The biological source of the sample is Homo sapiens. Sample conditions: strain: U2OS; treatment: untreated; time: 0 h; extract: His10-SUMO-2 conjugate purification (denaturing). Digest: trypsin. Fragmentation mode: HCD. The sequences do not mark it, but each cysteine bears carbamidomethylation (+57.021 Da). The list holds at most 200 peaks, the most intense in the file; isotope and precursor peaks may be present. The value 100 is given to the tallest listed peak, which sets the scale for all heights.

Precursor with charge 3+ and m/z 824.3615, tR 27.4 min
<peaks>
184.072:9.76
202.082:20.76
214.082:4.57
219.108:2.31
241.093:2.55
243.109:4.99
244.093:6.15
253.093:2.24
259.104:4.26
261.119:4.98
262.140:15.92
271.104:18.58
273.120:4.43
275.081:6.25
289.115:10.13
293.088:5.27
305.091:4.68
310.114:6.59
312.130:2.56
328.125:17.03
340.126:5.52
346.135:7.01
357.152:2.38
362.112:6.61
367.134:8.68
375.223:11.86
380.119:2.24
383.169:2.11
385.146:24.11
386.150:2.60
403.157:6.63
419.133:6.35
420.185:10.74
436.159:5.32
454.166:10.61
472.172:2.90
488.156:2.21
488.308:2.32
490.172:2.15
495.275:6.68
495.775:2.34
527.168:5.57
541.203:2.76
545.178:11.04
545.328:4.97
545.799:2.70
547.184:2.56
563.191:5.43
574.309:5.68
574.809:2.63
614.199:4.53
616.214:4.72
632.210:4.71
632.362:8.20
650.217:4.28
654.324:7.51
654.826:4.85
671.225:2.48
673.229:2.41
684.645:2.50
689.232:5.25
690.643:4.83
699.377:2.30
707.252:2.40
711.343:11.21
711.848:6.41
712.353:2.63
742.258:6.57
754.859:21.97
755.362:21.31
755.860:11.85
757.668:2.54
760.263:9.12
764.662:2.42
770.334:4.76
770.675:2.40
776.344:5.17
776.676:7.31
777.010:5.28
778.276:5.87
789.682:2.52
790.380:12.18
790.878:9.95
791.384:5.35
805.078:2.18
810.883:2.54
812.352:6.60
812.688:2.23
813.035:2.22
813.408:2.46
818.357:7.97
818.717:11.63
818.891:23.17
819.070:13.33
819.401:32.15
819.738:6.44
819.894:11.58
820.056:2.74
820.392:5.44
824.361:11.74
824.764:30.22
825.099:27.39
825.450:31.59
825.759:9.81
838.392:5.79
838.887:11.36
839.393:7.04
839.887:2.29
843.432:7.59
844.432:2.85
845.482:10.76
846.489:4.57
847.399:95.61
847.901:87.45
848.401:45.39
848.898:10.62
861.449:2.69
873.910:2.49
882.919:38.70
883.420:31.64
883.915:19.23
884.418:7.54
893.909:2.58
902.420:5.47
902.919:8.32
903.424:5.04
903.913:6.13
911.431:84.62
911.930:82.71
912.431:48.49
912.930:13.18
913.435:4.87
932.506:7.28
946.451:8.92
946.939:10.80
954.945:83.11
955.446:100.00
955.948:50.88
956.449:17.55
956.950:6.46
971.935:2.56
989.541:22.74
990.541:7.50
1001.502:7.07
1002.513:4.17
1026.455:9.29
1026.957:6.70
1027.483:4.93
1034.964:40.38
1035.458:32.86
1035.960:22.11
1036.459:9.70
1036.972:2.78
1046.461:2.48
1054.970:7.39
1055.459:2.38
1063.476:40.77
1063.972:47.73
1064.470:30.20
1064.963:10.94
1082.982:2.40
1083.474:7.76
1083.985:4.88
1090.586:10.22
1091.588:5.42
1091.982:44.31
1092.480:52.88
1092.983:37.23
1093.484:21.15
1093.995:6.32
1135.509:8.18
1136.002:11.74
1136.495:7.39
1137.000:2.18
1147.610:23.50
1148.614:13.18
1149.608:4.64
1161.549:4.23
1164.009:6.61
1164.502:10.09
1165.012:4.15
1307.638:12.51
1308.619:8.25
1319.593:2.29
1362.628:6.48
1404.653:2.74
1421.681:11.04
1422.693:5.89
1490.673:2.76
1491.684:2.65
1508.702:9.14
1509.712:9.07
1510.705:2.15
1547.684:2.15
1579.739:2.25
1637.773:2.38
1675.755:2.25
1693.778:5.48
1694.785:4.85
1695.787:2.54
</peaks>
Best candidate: SGGSGGCSGAGGASNCGTGSGRSGLLDK (99%)
Mods: only the fixed ones
Formula: C92H155N35O41S2
Share of listed intensity explained: 81%
Bond coverage: 24 of 27
From protein: Signal peptidase complex subunit 2 (SPCS2, Q15005)
Protein positions: 11-38
Taxon: Homo sapiens
Order taken from the database: S1-G2, G21-R22, D27-K28
Explained peaks: 955.446 (y21++ 13C), 847.399 (y18++), 847.901 (y18++ 13C), 911.431 (y20++), 954.945 (y21++), 911.930 (y20++ 13C), 1092.480 (y24++ 13C), 955.948 (y21++ 13C2), 912.431 (y20++ 13C2), 1063.972 (y23++ 13C), 848.401 (y18++ 13C2), 1091.982 (y24++), 1063.476 (y23++), 1034.964 (y22++), 882.919 (y19++), 1092.983 (y24++ 13C2), 1035.458 (y22++ 13C), 883.420 (y19++ 13C), 1064.470 (y23++ 13C2), 385.146 (b6-H2O), 1147.610 (y12), 818.891 (y17++), 989.541 (y10), 1035.960 (y22++ 13C2), 754.859 (y15++), 755.362 (y15++ 13C), 1093.484 (y24++ 13C3), 202.082 (b3), 883.915 (y19++ 13C2), 271.104 (b4-H2O), 956.449 (y21++ 13C3), 328.125 (b5-H2O), 262.140 (y2), 912.930 (y20++ 13C3), 1148.614 (y12 13C), 1307.638 (y13), 790.380 (y16++), 375.223 (y3), 755.860 (y15++ 13C2), 1136.002 (y25++ 13C), 824.361 (p+++), 838.887 (y18-NH3++), 711.343 (y14++), 545.178 (b7-H2O), 1421.681 (y14), 1064.963 (y23++ 13C3), 845.482 (y8), 848.898 (y18++ 13C3), 1090.586 (y11), 289.115 (b4), 1164.502 (y26++ 13C), 790.878 (y16++ 13C), 184.072 (b3-H2O), 1036.459 (y22++ 13C3), 1026.455 (y22-NH3++), 1508.702 (y15), 760.263 (b10-H2O), 1509.712 (y15 13C), 902.919 (y20-NH3++), 632.362 (y6), 1135.509 (y25++), 818.357 (p-H2O+++), 1083.474 (y24-NH3++), 884.418 (y19++ 13C3), 654.324 (y13++), 990.541 (y10 13C), 1054.970 (y23-NH3++), 1136.495 (y25++ 13C2), 776.676 (y26+++ 13C), 932.506 (y9), 839.393 (y18-NH3++ 13C), 346.135 (b5), 1026.957 (y22-NH3++ 13C), 495.275 (y10++), 403.157 (b6), 362.112 (internal SNC), 1164.009 (y26++), 711.848 (y14++ 13C), 419.133 (internal SNCG), 275.081 (internal NC), 1422.693 (y14 13C), 778.276 (b10), 838.392 (y18-H2O++), 574.309 (y12++), 1693.778 (y18), 902.420 (y20-H2O++), 563.191 (b7), 1091.588 (y11 13C), 791.384 (y16++ 13C2), 777.010 (y26+++ 13C2), 689.232 (b9-H2O), 776.344 (y26+++), 903.424 (y20-NH3++ 13C), 243.109 (internal GAGG), 261.119 (a4), 545.328 (y5), 1083.985 (y24-NH3++ 13C), 654.826 (y13++ 13C), 1694.785 (y18 13C), 632.210 (b8-H2O), 305.091 (internal GCS), 1149.608 (y12 13C2), 846.489 (y8 13C), 273.120 (internal ASN), 650.217 (b8), 259.104 (internal GGSG), 1165.012 (y26++ 13C2), 1404.653 (y14-NH3), 545.799 (y11++), 574.809 (y12++ 13C), 712.353 (y14++ 13C2), 386.150 (b6-H2O 13C), 1695.787 (y18 13C2), 873.910 (y19-H2O++), 1082.982 (y24-H2O++), 495.775 (y10++ 13C), 488.308 (y4), 1579.739 (y16), 1137.000 (y25++ 13C3), 1510.705 (y15 13C2)